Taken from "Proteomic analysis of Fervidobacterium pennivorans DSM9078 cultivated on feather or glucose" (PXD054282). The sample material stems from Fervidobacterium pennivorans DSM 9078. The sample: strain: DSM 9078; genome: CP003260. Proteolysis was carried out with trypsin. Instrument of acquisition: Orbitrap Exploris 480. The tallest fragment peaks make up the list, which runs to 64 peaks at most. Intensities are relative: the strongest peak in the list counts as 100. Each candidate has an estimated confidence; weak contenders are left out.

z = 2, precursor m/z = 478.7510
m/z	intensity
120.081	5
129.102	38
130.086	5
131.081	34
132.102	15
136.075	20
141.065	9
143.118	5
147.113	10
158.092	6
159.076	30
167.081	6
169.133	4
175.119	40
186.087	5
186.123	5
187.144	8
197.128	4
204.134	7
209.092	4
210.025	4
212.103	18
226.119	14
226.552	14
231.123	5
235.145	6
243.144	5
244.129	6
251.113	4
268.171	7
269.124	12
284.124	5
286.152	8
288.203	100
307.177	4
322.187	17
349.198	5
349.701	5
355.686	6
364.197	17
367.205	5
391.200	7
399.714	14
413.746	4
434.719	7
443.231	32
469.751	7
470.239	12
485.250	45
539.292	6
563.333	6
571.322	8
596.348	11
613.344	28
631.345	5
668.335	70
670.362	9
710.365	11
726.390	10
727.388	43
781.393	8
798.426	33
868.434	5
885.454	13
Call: ASANKYFR
Posterior probability: 0.99
Competing matches: none
Formula: C43H65N13O12; Calculated monoisotopic mass: 955.4876 Da; Share of listed intensity explained: 51%; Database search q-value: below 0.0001; Protein match: Uncharacterized protein (Ferpe_1999, H9UEV4)
Interpreted peaks:
120.081	5	immonium F
129.102	38	n/a
130.086	5	n/a
131.081	34	a2
132.102	15	n/a
136.075	20	immonium Y
141.065	9	b2-H2O
143.118	5	n/a
147.113	10	n/a
158.092	6	y1-NH3
159.076	30	b2
167.081	6	n/a
169.133	4	n/a
175.119	40	y1
186.087	5	internal-AN
186.123	5	n/a
187.144	8	n/a
197.128	4	n/a
204.134	7	n/a
209.092	4	n/a
210.025	4	n/a
212.103	18	b3-H2O
226.119	14	n/a
226.552	14	n/a
231.123	5	n/a
235.145	6	n/a
243.144	5	internal-NK
244.129	6	n/a
251.113	4	n/a
268.171	7	n/a
269.124	12	n/a
284.124	5	n/a
286.152	8	n/a
288.203	100	n/a
307.177	4	y4++
322.187	17	y2
349.198	5	n/a
349.701	5	n/a
355.686	6	y5-NH3++
364.197	17	y5++
367.205	5	n/a
391.200	7	y6-NH3++
399.714	14	y6++
413.746	4	n/a
434.719	7	y7-NH3++
443.231	32	y7++
469.751	7	n/a
470.239	12	prec-NH3++
485.250	45	y3
539.292	6	n/a
563.333	6	n/a
571.322	8	n/a
596.348	11	n/a
613.344	28	y4
631.345	5	n/a
668.335	70	n/a
670.362	9	n/a
710.365	11	y5-NH3
726.390	10	n/a
727.388	43	y5
781.393	8	y6-NH3
798.426	33	y6
868.434	5	y7-NH3
885.454	13	y7